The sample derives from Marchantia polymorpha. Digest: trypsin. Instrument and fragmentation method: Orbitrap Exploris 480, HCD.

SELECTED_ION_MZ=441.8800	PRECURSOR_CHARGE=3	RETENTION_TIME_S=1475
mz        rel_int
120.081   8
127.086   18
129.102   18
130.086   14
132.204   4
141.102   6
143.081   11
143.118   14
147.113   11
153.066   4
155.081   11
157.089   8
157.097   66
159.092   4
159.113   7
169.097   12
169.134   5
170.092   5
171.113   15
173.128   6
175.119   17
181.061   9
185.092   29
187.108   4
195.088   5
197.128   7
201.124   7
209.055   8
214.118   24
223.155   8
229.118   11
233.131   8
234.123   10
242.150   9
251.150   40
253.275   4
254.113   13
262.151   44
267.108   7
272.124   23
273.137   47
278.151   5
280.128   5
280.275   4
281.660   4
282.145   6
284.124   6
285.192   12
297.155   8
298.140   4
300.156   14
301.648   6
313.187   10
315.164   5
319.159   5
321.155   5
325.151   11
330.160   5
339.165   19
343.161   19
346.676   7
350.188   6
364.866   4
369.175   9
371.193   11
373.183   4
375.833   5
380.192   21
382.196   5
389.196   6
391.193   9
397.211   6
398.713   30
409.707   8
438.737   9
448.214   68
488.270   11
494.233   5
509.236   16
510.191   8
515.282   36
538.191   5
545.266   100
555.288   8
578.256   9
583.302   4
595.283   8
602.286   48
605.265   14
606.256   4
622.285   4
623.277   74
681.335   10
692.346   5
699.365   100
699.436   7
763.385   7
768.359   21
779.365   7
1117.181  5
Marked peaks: 175.119 = y1; 262.151 = y2; 391.193 = y3; 448.214 = y4; 545.266 = y5; 273.137 = y5^2+; 602.286 = y6; 301.648 = y6^2+; 251.150 = b2; 380.192 = b3; 509.236 = b4; 623.277 = b5; 779.365 = b7; 373.183 = y3-H2O; 605.265 = b5-H2O; 606.256 = b5-NH3; 223.155 = a2; 595.283 = a5; 284.124 = int PGE; 325.151 = int ENV-H2O; 343.161 = int ENV; 510.191 = int HEEN
Best candidate: LHEENVGPGESR 0.99
Chemical formula: C54H86N18O21
Calculated mass: 1322.6215 Da
From protein: C3H1-type domain-containing protein (Mp_1g09040, A0AAF6AN51)
Protein's organism: Marchantia polymorpha
Measured neutral mass: 1322.618 Da
Probable second peptide in the scan: SPPSPVGDK, 2+, precursor 442.23. Ions: 147.113 = y1; 185.092 = b2; 282.145 = b3; 319.159 = y3; 369.175 = b4; 515.282 = y5; 699.365 = y7